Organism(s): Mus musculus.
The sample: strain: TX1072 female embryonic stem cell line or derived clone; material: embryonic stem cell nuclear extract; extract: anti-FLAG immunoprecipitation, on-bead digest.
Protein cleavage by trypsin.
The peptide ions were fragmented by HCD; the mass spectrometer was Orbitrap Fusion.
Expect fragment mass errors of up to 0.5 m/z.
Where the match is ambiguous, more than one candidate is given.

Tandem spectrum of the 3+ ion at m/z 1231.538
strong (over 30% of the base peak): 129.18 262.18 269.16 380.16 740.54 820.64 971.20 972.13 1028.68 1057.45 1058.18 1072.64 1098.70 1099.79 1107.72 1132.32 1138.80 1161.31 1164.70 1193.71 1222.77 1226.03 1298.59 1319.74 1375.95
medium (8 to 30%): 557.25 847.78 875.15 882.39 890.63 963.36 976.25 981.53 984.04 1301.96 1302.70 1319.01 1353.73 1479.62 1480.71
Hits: unassigned